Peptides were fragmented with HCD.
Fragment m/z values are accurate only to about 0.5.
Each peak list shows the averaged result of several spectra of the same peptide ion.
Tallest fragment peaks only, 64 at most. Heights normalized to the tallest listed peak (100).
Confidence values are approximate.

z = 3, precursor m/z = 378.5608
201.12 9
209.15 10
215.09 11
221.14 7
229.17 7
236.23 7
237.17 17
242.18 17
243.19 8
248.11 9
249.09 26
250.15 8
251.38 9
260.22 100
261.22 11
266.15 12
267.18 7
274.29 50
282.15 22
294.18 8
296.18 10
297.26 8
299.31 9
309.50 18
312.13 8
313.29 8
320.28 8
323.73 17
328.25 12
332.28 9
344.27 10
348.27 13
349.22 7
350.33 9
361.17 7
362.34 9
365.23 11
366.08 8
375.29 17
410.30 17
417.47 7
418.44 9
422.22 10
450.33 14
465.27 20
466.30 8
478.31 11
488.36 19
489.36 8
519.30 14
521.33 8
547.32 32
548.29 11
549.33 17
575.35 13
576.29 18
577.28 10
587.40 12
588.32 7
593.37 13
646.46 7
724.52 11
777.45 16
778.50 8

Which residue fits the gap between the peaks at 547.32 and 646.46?
The difference is 99.14, which corresponds to valine (V), residue mass 99.07.

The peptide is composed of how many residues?
It contains 10 residues.

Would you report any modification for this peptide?
None.

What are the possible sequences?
{"PAIQHVLDLK": "very high, 99%"}

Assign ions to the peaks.
260.22: y2; 375.29: y3; 488.36: y4; 587.40: y5; 294.18: y5²⁺; 724.52: y6; 282.15: b3; 410.30: b4; 547.32: b5; 274.29: b5²⁺; 646.46: b6; 323.73: b6²⁺; 242.18: y2-H2O or y6³⁺; 489.36: y4 M+1; 548.29: b5 M+1

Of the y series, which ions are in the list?
y2, y3, y4, y5 and y6.

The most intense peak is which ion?
The annotation at m/z 260.22 is y2, which stands for the last 2 residues (LK), charge 1+.

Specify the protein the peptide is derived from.
Replication restart protein PriA (priA, P17888), residues 386 to 395.